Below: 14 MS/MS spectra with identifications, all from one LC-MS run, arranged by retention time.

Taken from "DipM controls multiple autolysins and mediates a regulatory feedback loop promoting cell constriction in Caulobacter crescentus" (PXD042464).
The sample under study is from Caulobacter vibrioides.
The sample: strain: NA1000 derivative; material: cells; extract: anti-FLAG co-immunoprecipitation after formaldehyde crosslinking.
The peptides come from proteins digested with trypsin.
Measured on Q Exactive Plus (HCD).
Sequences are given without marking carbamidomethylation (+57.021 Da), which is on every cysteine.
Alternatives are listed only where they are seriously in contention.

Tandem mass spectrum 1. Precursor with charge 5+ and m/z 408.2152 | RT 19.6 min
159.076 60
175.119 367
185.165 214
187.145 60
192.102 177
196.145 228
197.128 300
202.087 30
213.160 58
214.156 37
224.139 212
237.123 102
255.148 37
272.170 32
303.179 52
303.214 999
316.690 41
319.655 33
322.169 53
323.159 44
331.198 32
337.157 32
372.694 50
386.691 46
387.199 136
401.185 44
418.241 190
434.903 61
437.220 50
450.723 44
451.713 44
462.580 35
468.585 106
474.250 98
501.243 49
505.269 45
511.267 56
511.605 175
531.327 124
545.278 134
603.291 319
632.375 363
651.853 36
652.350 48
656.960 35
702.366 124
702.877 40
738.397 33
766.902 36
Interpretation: QLYTGATHRDYVTLDKR [near certain]
Modifications: none | Intensity explained: 55% | Precursor neutral mass: 2036.040 Da
Fragment ions: 159.076: int(TG), 175.119: y1, 214.156: a2, 224.139: b2-H2O, 303.214: y2, 316.690: y5 2+, 387.199: b3-H2O, 418.241: y3, 434.903: y10 3+, 468.585: y11 3+, 505.269: y8 2+, 511.267: y13 3+, 531.327: y4, 545.278: b5-H2O, 632.375: y5, 651.853: y10 2+, 652.350: y10 2+ iso1, 702.366: y11 2+

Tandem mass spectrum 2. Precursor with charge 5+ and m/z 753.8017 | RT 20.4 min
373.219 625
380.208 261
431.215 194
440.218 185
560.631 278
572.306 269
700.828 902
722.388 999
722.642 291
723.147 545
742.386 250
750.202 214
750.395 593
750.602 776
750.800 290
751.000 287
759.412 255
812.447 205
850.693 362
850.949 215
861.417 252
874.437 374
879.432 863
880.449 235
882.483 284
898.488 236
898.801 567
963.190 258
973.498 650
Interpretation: HTKPTQADPQGGIKNKEAALHVSNVAVVDSNGKPTR [very likely]
Modifications: none | Intensity explained: 67% | Precursor neutral mass: 3763.972 Da
Fragment ions: 373.219: y3, 380.208: y7 2+, 431.215: b8-H2O 2+, 440.218: b8 2+, 560.631: y16 3+, 572.306: y11 2+, 722.388: y14 2+, 742.386: y7-NH3, 750.202: precursor-H2O 5+, 750.395: precursor-NH3 5+, 750.602: precursor-NH3 5+ iso1, 750.800: precursor-NH3 5+ iso2, 751.000: precursor-NH3 5+ iso3, 759.412: y7, 861.417: b8-H2O, 874.437: y8, 879.432: b8, 898.488: b26 3+, 973.498: y9

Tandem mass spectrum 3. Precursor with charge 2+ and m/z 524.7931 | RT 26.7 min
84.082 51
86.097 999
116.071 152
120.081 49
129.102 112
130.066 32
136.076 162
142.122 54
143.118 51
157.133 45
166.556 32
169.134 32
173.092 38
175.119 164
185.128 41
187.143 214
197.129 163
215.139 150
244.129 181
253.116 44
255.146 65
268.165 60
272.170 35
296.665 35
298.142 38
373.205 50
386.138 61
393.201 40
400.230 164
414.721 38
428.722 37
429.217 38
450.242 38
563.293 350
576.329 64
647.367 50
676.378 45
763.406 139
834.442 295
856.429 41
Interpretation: LTASIYGAPR [near certain]
Modifications: none | Intensity explained: 70% | Precursor neutral mass: 1047.572 Da
Fragment ions: 86.097: Imm-L/I, 136.076: Imm-Y, 173.092: int(TA), 175.119: y1, 187.143: a2, 197.129: b2-H2O, 215.139: b2, 255.146: y2-NH3, 268.165: b3-H2O, 272.170: y2, 373.205: b4, 400.230: y4, 563.293: y5, 676.378: y6, 763.406: y7, 834.442: y8

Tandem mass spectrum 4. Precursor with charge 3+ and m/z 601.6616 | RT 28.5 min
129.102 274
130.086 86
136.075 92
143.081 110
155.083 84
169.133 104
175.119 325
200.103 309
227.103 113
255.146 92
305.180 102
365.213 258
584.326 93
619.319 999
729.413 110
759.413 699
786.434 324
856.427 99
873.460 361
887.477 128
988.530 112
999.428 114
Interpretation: RLYGEPVTTGPEVVSAK [very likely]
Modifications: none | Intensity explained: 54% | Precursor neutral mass: 1801.963 Da
Fragment ions: 129.102: y1-H2O, 130.086: y1-NH3, 136.075: Imm-Y, 155.083: int(GP), 227.103: int(EP), 305.180: y3, 365.213: y7 2+, 619.319: b5, 729.413: y7, 786.434: y8, 887.477: y9, 988.530: y10

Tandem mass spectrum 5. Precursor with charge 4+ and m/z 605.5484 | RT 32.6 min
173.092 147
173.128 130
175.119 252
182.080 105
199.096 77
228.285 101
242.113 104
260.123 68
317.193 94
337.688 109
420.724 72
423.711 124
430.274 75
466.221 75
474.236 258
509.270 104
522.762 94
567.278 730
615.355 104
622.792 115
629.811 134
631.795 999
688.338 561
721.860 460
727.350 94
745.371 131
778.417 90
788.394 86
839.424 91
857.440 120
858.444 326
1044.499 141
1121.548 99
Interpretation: AKQHDYTSLIEWTGDRGQGTR [very likely]
Modifications: none | Intensity explained: 57% | Precursor neutral mass: 2418.164 Da
Fragment ions: 175.119: y1, 337.688: y6 2+, 423.711: y8 2+, 466.221: b8 2+, 474.236: y9 2+, 522.762: b9 2+, 567.278: y10 2+, 622.792: y11-H2O 2+, 631.795: y11 2+, 688.338: y12 2+, 788.394: y14 2+, 1044.499: b9

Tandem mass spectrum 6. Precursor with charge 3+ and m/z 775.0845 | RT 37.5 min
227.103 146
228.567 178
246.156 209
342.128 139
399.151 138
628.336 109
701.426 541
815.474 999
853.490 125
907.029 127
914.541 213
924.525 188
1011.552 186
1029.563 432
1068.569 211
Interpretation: KQLALGGGGAASGPEDVNGTALIAR [very likely]
Modifications: none | Intensity explained: 92% | Precursor neutral mass: 2322.232 Da
Fragment ions: 227.103: int(PE), 246.156: y2, 342.128: int(PED), 399.151: int(GPED), 628.336: y12 2+, 701.426: y7, 815.474: y8, 853.490: b10, 914.541: y9, 924.525: b11, 1011.552: b12, 1029.563: y10, 1068.569: b13

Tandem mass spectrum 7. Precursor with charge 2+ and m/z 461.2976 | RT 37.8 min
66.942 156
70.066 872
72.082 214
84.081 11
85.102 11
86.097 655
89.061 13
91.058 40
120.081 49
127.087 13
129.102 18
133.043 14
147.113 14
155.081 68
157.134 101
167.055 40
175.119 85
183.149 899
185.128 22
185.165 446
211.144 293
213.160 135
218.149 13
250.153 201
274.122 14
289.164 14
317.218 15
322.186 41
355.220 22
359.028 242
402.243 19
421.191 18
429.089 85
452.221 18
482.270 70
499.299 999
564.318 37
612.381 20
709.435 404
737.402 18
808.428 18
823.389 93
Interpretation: LVPIPINR [near certain]
Modifications: none | Intensity explained: 82% | Precursor neutral mass: 920.581 Da
Fragment ions: 70.066: Imm-P, 72.082: Imm-V, 86.097: Imm-L/I, 175.119: y1, 183.149: int(PI-CO), 185.165: a2, 211.144: int(PI), 213.160: b2, 250.153: y4 2+, 289.164: y2, 355.220: y6 2+, 402.243: y3, 482.270: y4-NH3, 499.299: y4, 612.381: y5, 709.435: y6

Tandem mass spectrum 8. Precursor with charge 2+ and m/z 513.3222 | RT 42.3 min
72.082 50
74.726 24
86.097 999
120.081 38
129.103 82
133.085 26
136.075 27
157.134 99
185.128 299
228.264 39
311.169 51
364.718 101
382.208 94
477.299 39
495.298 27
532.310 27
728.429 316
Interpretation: LAIPVNALSK [very likely]
Modifications: none | Intensity explained: 91% | Precursor neutral mass: 1024.630 Da
Fragment ions: 72.082: Imm-V, 86.097: Imm-L/I, 129.103: y1-H2O, 157.134: a2, 185.128: b2, 311.169: int(PVN), 364.718: y7 2+, 382.208: int(PVNA), 532.310: y5, 728.429: y7

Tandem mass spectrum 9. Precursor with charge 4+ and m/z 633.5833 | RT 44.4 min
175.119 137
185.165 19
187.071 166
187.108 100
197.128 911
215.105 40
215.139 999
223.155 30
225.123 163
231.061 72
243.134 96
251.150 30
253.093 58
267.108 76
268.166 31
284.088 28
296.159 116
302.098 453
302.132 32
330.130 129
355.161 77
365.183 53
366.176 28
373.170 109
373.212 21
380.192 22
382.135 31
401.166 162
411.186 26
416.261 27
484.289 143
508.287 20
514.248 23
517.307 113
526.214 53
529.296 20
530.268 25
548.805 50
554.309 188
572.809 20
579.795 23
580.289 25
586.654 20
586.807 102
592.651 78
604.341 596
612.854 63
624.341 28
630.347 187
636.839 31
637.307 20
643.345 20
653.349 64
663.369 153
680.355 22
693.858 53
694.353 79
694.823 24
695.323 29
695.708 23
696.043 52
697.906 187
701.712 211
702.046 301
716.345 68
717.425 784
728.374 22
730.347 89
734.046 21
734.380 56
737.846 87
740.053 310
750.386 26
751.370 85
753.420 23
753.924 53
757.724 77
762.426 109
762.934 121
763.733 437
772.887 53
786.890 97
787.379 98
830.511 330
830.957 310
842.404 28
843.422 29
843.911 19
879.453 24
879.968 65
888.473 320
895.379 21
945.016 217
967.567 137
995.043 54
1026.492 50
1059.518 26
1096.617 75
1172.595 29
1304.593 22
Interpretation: EIADDVIDHEGLKEHLISTLQR [near certain]
Modifications: none | Intensity explained: 73% | Precursor neutral mass: 2530.304 Da
Fragment ions: 175.119: y1, 187.071: int(AD), 215.139: a2, 223.155: int(HL-CO), 225.123: b2-H2O, 231.061: int(DD), 243.134: b2, 251.150: int(HL), 253.093: int(DH), 267.108: int(HE), 296.159: b3-H2O, 302.098: int(ADD), 330.130: int(DDV), 366.176: int(IDH), 380.192: int(EHL), 382.135: int(DHE), 401.166: int(ADDV), 411.186: b4-H2O, 416.261: y3, 484.289: y8 2+, 508.287: int(LKEH), 517.307: y4, 526.214: b5-H2O, 548.805: y9 2+, 554.309: y14 3+, 592.651: y15 3+, 604.341: y5, 612.854: y10 2+, 630.347: y16 3+, 663.369: y17 3+, 697.906: y12 2+, 701.712: y18 3+, 702.046: y18 3+ iso1, 717.425: y6, 740.053: y19 3+, 753.420: y13-H2O 2+, 753.924: y13-NH3 2+, 762.426: y13 2+, 762.934: y13 2+ iso1, 763.733: y20 3+, 830.511: y7, 830.957: y14 2+, 842.404: b15-H2O 2+, 879.968: y15-NH3 2+, 888.473: y15 2+, 945.016: y16 2+, 967.567: y8, 1096.617: y9

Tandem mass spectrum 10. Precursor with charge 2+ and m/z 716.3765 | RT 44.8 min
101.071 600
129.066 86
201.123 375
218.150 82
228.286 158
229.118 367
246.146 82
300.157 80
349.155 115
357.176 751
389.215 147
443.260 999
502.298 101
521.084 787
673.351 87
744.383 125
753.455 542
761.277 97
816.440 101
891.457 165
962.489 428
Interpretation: DLQIAFATEPGAAK [near certain]
Modifications: none | Intensity explained: 65% | Precursor neutral mass: 1430.738 Da
Fragment ions: 101.071: Imm-Q, 129.066: int(GA), 201.123: a2, 218.150: y2, 229.118: b2, 357.176: b3, 443.260: y5, 673.351: y7, 744.383: y8, 891.457: y9, 962.489: y10

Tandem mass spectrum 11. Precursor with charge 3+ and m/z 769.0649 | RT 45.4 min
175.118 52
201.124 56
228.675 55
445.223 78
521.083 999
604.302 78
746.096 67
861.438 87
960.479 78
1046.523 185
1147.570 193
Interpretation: M[Oxidation]KLDNTVAAVVTGGASGLGEATAR [very likely]
Modifications: oxidation on M1 | Intensity explained: 39% | Precursor neutral mass: 2304.173 Da
Fragment ions: 175.118: y1, 445.223: b8 2+, 604.302: y6, 861.438: y9, 960.479: b9, 1046.523: y12, 1147.570: y13

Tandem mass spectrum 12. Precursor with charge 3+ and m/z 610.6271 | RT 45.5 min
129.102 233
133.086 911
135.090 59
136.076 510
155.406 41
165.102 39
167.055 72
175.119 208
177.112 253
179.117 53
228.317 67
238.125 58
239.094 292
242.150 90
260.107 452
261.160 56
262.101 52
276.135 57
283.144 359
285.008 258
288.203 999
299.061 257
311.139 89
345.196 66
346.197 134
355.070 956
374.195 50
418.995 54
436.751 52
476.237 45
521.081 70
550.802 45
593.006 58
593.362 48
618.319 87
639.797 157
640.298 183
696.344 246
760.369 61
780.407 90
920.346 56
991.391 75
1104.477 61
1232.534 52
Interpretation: YFQIAPCFRDEDLR [very likely]
Modifications: only the fixed ones | Intensity explained: 35% | Precursor neutral mass: 1828.859 Da
Fragment ions: 136.076: Imm-Y, 175.119: y1, 283.144: a2, 288.203: y2, 311.139: b2, 639.797: y10 2+, 640.298: y10 2+ iso1, 696.344: y11 2+, 760.369: y12 2+

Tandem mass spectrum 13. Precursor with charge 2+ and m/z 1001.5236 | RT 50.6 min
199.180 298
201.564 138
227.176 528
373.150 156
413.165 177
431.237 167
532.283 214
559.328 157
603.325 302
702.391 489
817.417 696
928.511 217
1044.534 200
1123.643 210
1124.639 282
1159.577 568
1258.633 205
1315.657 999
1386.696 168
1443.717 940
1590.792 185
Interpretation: LIANFGAGVDNIDVATANAR [near certain]
Modifications: none | Intensity explained: 84% | Precursor neutral mass: 2001.033 Da
Fragment ions: 199.180: a2, 227.176: b2, 431.237: y4, 532.283: y5, 559.328: b5, 603.325: y6, 702.391: y7, 817.417: y8, 1044.534: y10, 1159.577: y11, 1258.633: y12, 1315.657: y13, 1386.696: y14, 1443.717: y15, 1590.792: y16

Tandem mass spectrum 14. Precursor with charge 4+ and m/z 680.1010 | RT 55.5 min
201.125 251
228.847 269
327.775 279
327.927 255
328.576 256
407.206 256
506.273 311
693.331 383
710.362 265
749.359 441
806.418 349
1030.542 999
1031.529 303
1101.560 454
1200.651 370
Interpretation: QADRPAALTPDPFHVAPALNEVMTR [very likely]
Modifications: none | Intensity explained: 76% | Precursor neutral mass: 2716.375 Da
Fragment ions: 407.206: y3, 506.273: y4, 693.331: b7-NH3, 710.362: b7, 749.359: y6, 806.418: b8-NH3, 1030.542: y9, 1031.529: y19-NH3 2+, 1101.560: y10, 1200.651: y11